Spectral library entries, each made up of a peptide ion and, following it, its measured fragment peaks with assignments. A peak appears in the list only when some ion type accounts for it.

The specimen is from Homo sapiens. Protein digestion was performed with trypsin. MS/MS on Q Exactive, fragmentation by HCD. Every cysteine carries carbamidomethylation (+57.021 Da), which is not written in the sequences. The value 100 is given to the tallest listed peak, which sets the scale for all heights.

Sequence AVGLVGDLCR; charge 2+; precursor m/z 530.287
(200.139,2.8) <a3>,
(201.123,5.5) <int. DL-CO>,
(213.160,9.5) <int. LV>,
(228.134,42.3) <b3>,
(229.117,3.5) <int. DL>,
(270.179,11.3) <int. VGL>,
(313.223,19.3) <a4>,
(318.123,5.6) <y2-NH3>,
(327.202,6.2) <int. GLVG>,
(335.151,2.8) <y2>,
(341.218,17.9) <b4>,
(360.179,2.9) <y6²⁺>,
(431.209,2.7) <y3-NH3>,
(448.234,29.7) <y3>,
(563.259,6.3) <y4>,
(620.282,83.5) <y5>,
(702.321,3.0) <y6-NH3>,
(719.349,83.8) <y6>,
(832.433,8.3) <y7>,
(889.454,100.0) <y8>
Confidence: 0.99

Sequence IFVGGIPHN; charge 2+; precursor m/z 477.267
(207.124,7.2) <int. PH-CO>,
(214.118,2.2) <int. VGG>,
(219.149,10.2) <int. FV-CO>,
(228.134,2.4) <int. GGI>,
(233.165,75.1) <a2>,
(235.119,50.7) <int. PH>,
(247.143,2.6) <int. FV>,
(252.109,1.2) <y2-H2O>,
(261.159,38.6) <b2>,
(270.119,17.1) <y2>,
(325.188,1.2) <int. GGIP>,
(327.203,1.8) <int. VGGI>,
(349.161,12.7) <y3-H2O>,
(350.143,6.5) <y3-NH3>,
(367.172,100.0) <y3>,
(446.274,1.3) <a5>,
(462.246,5.0) <y4-H2O>,
(474.272,1.0) <b5>,
(480.256,1.9) <y4>,
(537.278,5.1) <y5>,
(577.278,1.1) <y6-NH3>,
(594.298,30.8) <y6>,
(676.335,2.0) <y7-NH3>,
(693.367,33.0) <y7>,
(840.433,5.6) <y8>
Confidence: 0.99

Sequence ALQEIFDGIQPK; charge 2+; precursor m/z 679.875
(226.155,14.7) <y2-H2O>,
(244.165,96.5) <y2>,
(258.107,60.0) <int. QE>,
(313.187,50.1) <b3>,
(320.124,13.4) <int. FDG>,
(354.214,27.1) <y3-H2O>,
(355.198,41.1) <y3-NH3>,
(371.192,17.2) <int. LQE>,
(372.223,31.6) <y3>,
(433.206,26.3) <int. IFDG>,
(442.226,52.2) <b4>,
(542.329,56.3) <y5>,
(578.803,31.7) <y10-H2O²⁺>,
(657.354,48.0) <y6>,
(804.423,100.0) <y7>,
(917.500,51.8) <y8>,
(1046.549,50.7) <y9>
Confidence: 0.99